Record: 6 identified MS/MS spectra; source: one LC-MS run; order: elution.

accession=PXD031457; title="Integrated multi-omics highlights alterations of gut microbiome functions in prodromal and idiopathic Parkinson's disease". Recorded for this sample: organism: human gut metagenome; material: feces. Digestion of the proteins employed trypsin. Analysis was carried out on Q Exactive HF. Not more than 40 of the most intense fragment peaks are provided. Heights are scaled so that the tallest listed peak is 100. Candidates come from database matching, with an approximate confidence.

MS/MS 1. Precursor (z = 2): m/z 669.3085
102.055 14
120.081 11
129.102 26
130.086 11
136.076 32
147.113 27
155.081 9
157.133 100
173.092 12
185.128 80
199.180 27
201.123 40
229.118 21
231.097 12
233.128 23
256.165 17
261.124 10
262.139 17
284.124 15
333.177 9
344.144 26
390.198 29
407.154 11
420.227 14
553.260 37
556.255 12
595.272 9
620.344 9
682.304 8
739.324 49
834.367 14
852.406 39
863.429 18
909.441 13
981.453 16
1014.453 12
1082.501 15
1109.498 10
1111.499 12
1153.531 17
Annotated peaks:
147.113 → y1 +K
420.227 → y3 +C[Carbamidomethyl]I
620.344 → y5 +SL
863.429 → y8 +GAD
1109.498 → y10 +DM
229.118 → b2 +VE
344.144 → b3 +D
129.102 → y1-H2O
130.086 → y1-NH3
201.123 → a2
102.055 → imm E
Peptide: VEDMGADSLC[Carbamidomethyl]IK 99%
Theoretical neutral mass: 1336.6003 Da
Explained intensity: 24%
Measured neutral mass: 1336.602 Da
Probable co-eluting peptide: ALATELGEYGADK [z=2] - b2 185.128, b3 256.165, y2 262.139, y3 333.177, y4 390.198, y5 553.260, y6 682.304, y7 739.324, y8 852.406, y9 981.453, y10 1082.501, y11 1153.531

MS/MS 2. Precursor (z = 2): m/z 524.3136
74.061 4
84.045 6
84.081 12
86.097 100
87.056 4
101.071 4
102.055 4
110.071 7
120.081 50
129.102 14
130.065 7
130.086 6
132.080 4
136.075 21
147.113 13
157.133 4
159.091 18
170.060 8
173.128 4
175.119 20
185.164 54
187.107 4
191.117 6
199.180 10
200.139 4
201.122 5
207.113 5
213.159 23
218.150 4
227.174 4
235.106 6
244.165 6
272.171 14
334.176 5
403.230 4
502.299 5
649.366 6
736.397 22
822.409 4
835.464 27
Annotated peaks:
175.119 → y1 +R
403.230 → y3 +VE
502.299 → y4 +V
649.366 → y5 +F
736.397 → y6 +S
835.464 → y7 +V
213.159 → b2 +VI
185.164 → a2
187.107 → internal VS
207.113 → internal SF-CO
235.106 → internal SF
334.176 → internal VSF
84.045 → imm E-H2O
86.097 → imm L/I
102.055 → imm E
120.081 → imm F
Peptide: VIVSFVVER 99%
Theoretical neutral mass: 1046.6124 Da
Explained intensity: 65%
Measured neutral mass: 1046.613 Da

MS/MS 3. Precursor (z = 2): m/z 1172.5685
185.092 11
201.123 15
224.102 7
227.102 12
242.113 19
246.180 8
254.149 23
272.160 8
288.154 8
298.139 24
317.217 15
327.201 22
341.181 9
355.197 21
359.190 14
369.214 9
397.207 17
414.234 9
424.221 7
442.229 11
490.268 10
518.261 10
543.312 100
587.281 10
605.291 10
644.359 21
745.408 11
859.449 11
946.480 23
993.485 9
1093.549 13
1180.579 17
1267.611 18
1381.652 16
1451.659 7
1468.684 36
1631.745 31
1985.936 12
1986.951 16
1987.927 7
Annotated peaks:
246.180 → y2 +VK
317.217 → y3 +A
543.312 → y5 +PE
644.359 → y6 +T
745.408 → y7 +T
859.449 → y8 +N
946.480 → y9 +S
1093.549 → y10 +F
1180.579 → y11 +S
1267.611 → y12 +S
1381.652 → y13 +N
1468.684 → y14 +S
1631.745 → y15 +Y
1985.936 → y19
272.160 → b3 +ASI
359.190 → b4 +S
1451.659 → y14-NH3
254.149 → b3-H2O
341.181 → b4-H2O
185.092 → internal SP
201.123 → internal SI
224.102 → internal PSG-H2O
227.102 → internal PE
242.113 → internal PSG
288.154 → internal SIS
298.139 → internal PEA
355.197 → internal PSGL
397.207 → internal PEAV
518.261 → internal PSGLY
605.291 → internal PSGLYS
1986.951 → y19 13C
Peptide: ASISPSGLYSNSSFSNTTPEAVK 99%
Theoretical neutral mass: 2343.1230 Da
Explained intensity: 86%
Measured neutral mass: 2343.122 Da

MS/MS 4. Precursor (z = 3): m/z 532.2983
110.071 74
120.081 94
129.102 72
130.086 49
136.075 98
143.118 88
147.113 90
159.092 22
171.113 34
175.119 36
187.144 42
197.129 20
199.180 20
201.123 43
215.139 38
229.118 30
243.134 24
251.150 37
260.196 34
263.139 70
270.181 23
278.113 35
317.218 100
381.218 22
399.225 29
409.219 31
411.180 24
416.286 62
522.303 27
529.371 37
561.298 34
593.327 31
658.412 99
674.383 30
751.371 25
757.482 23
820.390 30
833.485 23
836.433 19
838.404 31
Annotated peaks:
147.113 → y1 +K
260.196 → y2 +I
317.218 → y3 +G
416.286 → y4 +V
529.371 → y5 +I
658.412 → y6 +E
757.482 → y7 +V
409.219 → b4
522.303 → b5 +L
751.371 → b7 +ND
838.404 → b8 +S
129.102 → y1-H2O
130.086 → y1-NH3
820.390 → b8-H2O
143.118 → internal GI-CO
171.113 → internal GI
187.144 → internal TL-CO
197.129 → internal TL-H2O
201.123 → internal VE-CO
215.139 → internal TL
229.118 → internal VE
243.134 → internal EI
251.150 → internal LH
270.181 → internal IVG
399.225 → internal EIVG
110.071 → imm H
Peptide: GTLHLNDSVEIVGIK 99%
Theoretical neutral mass: 1593.8726 Da
Explained intensity: 68%
Measured neutral mass: 1593.873 Da

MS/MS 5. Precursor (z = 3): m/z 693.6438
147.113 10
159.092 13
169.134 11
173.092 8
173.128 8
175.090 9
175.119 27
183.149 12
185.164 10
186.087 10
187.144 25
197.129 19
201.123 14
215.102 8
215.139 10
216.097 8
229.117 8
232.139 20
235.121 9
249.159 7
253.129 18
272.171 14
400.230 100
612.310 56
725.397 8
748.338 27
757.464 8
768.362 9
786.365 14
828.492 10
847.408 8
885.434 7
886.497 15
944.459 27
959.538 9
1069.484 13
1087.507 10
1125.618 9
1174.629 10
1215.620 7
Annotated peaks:
175.119 → y1 +R
232.139 → y2 +G
748.338 → y6
847.408 → y7 +V
944.459 → y8 +P
175.090 → a2
159.092 → imm W
Peptide: MATGSWAANMNPVSQWDGR 90%
Theoretical neutral mass: 2077.9098 Da
Explained intensity: 21%
Measured neutral mass: 2077.910 Da

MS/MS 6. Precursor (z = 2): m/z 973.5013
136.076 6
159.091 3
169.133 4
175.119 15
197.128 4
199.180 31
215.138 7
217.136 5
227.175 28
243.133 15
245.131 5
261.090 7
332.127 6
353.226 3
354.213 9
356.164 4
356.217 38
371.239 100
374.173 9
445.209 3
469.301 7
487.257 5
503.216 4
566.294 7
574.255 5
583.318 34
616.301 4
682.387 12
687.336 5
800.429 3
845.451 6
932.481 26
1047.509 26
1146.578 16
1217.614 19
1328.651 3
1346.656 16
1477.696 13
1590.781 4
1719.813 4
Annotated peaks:
175.119 → y1 +R
371.239 → y3 +PV
583.318 → y5 +PD
682.387 → y6 +V
845.451 → y7 +Y
932.481 → y8 +S
1047.509 → y9 +D
1146.578 → y10 +V
1217.614 → y11 +A
1346.656 → y12 +E
1477.696 → y13 +M
1590.781 → y14 +L
1719.813 → y15 +E
227.175 → b2 +II
356.217 → b3 +E
469.301 → b4 +L
800.429 → b7 +MEA
353.226 → y3-H2O
354.213 → y3-NH3
566.294 → y5-NH3
1328.651 → y12-H2O
199.180 → a2
169.133 → internal VP-CO
197.128 → internal VP
215.138 → internal IE-CO
217.136 → internal LM-CO
243.133 → internal IE
245.131 → internal LM
261.090 → internal ME
332.127 → internal MEA
356.164 → internal ELM-H2O
374.173 → internal ELM
445.209 → internal LMEA
487.257 → internal IELM
503.216 → internal ELME
136.076 → imm Y
Peptide: IIELMEAVDSYVPDPVR 99%
Theoretical neutral mass: 1944.9867 Da
Explained intensity: 97%
Measured neutral mass: 1944.988 Da